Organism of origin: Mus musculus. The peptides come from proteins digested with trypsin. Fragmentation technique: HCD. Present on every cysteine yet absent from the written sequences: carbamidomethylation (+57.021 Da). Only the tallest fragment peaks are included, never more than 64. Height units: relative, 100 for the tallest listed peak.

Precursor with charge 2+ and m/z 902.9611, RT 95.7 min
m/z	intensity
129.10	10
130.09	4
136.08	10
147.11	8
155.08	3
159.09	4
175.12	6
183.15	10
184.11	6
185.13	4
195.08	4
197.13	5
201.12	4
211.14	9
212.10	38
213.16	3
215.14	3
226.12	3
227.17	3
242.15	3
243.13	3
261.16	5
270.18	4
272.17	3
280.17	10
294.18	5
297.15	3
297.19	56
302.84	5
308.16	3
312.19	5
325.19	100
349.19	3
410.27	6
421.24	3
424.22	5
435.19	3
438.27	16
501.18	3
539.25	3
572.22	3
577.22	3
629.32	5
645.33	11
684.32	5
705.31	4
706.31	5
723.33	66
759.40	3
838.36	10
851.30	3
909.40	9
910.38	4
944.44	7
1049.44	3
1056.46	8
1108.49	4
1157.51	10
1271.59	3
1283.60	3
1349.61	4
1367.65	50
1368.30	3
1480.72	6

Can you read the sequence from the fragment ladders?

For precursor m/z 902.9611 and charge 2+: neutral mass 1803.908 Da.

y-ion ladder, read starting at the C-terminus, from H2O plus a proton (19.018):
y1 147.11: +128.09 = K
y2 261.16: +114.05 = N
y3 424.22: +163.06 = Y
y4 539.25: +115.03 = D
y6 723.33: +184.08 = a gap (could be P + S, in either order)
y7 838.36: +115.03 = D
y8 909.40: +71.04 = A
y9 1056.46: +147.06 = F
y10 1157.51: +101.05 = T
y12 1367.65: +210.14 = a gap (could be L/I + P, in either order)
y13 1480.72: +113.07 = L/I
Delta (MH+ - last y): 324.19 = residues left unassigned

b series, N-terminal residue first, counted from a proton (1.007):
b? 155.08: +154.07 = a gap (could be G + P, in either order)
b? 212.10: +57.02 = G
b? 325.19: +113.09 = L/I
b? 438.27: +113.08 = L/I

Partial sequence: <gap 154.07>GLL<gap 210.14>TFAD<gap 184.08>DYNK. Mass does not tell L from I, so L stands for either.

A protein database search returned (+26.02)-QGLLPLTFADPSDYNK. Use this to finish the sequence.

154.07: (+26.02)-Q, 154.074 by calculation
210.14: PL, 210.137 by calculation
184.08: PS, 184.085 by calculation
Whole peptide: calculated 1803.904 Da, measured 1803.908.

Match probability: 90%
Marked peaks: y1+ +K at 147.11, y2+ +N at 261.16, y3+ +Y at 424.22, y4+ +D at 539.25, y6+ +PS at 723.33, y7+ +D at 838.36, y8+ +A at 909.40, y9+ +F at 1056.46, y10+ +T at 1157.51, y12+ +PL at 1367.65, y12++ at 684.32, y13+ +L at 1480.72, b1+ +(+26.02)-Q at 155.08, b2+ +G at 212.10, b3+ +L at 325.19, b4+ +L at 438.27, y1-H2O+ at 129.10, y1-NH3+ at 130.09, y6-H2O+ at 705.31, y6-NH3+ at 706.31, y12-H2O+ at 1349.61, b2-NH3+ at 195.08, b3-NH3+ at 308.16, b4-NH3+ at 421.24, a2+ at 184.11, a3+ at 297.19, a4+ at 410.27, internal LP-CO at 183.15, internal LT-H2O at 197.13, internal LP at 211.14, internal LT at 215.14, internal LL at 227.17, internal PLT-H2O at 294.18, internal PLT at 312.19, internal TFAD at 435.19, internal PSDYN at 577.22, internal PLTFAD at 645.33, imm. Y at 136.08